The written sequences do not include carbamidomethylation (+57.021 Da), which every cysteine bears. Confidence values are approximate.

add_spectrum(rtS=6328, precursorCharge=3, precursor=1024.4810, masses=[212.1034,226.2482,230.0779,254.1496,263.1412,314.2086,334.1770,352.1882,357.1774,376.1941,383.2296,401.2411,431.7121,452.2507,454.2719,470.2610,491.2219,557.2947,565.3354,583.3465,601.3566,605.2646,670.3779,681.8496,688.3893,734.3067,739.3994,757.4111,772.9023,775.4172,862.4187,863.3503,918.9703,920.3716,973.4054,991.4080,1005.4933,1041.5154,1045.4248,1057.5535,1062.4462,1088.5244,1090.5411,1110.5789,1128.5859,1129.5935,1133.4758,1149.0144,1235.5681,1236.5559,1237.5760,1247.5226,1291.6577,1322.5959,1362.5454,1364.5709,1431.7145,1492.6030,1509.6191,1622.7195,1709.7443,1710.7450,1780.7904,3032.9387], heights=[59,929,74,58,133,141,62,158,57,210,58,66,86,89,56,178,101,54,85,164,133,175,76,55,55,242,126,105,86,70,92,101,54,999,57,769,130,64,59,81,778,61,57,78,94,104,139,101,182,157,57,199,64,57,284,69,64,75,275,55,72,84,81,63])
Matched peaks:
376.1941 y3
491.2219 y4
605.2646 y5
734.3067 y6
863.3503 y7
920.3716 y8
991.4080 y9
1062.4462 y10
1133.4758 y11
1247.5226 y12
1362.5454 y13
1509.6191 y14
1622.7195 y15
1709.7443 y16
1780.7904 y17
1149.0144 y22++
314.2086 b3
401.2411 b4
601.3566 b6
688.3893 b7
775.4172 b8
1057.5535 b11
1128.5859 b12
1291.6577 b13
973.4054 y9-H2O
1045.4248 y10-NH3
1492.6030 y14-NH3
383.2296 b4-H2O
470.2610 b5-H2O
583.3465 b6-H2O
670.3779 b7-H2O
757.4111 b8-H2O
1110.5789 b12-H2O
1431.7145 b15-H2O
212.1034 int(PN)
230.0779 int(DN)
1129.5935 b12 13C
1710.7450 y16 13C
Assignment: TVLSSLSSPNAAYASLFDNAAAGEENDSNR, secure
Mods: none
Molecular formula: C128H199N37O51
Backbone bonds with an ion: 22 of 29
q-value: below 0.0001

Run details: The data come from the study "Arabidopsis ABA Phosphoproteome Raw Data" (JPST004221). The sample was taken from Arabidopsis thaliana. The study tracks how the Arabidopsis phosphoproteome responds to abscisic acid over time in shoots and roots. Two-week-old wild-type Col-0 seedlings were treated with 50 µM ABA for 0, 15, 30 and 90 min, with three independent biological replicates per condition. Recorded for this sample: strain: Col-0; genotype: wild type; material: root; treatment: abscisic acid (ABA); dose: 50 µM; time: 0 min; extract: phosphopeptide enrichment (HAMMOC). Enzyme used for proteolysis: trypsin. Instrument: Q Exactive; fragmentation: HCD.